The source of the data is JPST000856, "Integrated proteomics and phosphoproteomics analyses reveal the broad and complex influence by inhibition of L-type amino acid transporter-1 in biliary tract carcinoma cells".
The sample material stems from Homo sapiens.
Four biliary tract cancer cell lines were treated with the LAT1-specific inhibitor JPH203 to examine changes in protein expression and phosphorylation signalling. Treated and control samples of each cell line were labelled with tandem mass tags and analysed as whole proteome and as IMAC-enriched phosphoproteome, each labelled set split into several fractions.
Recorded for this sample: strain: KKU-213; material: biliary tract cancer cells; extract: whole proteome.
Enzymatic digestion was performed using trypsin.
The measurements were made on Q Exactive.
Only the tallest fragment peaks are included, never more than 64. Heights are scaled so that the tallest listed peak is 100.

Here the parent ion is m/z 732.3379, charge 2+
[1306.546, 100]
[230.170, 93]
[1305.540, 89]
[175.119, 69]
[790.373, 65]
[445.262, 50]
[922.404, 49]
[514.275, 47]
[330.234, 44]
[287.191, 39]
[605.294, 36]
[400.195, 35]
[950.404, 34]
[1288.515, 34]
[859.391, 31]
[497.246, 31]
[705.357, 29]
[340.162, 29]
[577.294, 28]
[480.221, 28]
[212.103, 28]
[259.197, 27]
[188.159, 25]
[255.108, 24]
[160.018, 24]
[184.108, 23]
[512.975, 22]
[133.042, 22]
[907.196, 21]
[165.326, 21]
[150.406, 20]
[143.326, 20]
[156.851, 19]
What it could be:
1. [TMT6plex]-GASC[Carbamidomethyl]QGC[Carbamidomethyl]PNQR | 99%
Modifications: a TMT 6/10/11-plex tag on the N-terminus, carbamidomethylation on C4 and carbamidomethylation on C7 | Matched intensity: 62% | Cleavages seen: 6 of 10 | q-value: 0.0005 | From protein: Cytosolic Fe-S cluster assembly factor NUBP1 (NUBP1, P53384) | Location: 19-29 | Species: Homo sapiens | Measured neutral mass: 1462.661 Da | Residues the ladder does not order: A2-S3, Q5-G6, P8-Q10
Fragment assignments: 133.042 C(cam) immonium, 175.119 y(1), 184.108 int. PN-CO, 212.103 int. PN, 230.170 cleaved tag, 259.197 a(1), 287.191 b(1), 330.234 a(2), 340.162 int. PNQ, 400.195 y(3)-NH3, 445.262 b(3), 497.246 y(4)-NH3, 514.275 y(4), 577.294 a(4), 605.294 b(4), 790.373 b(6), 859.391 y(7), 922.404 a(7), 950.404 b(7)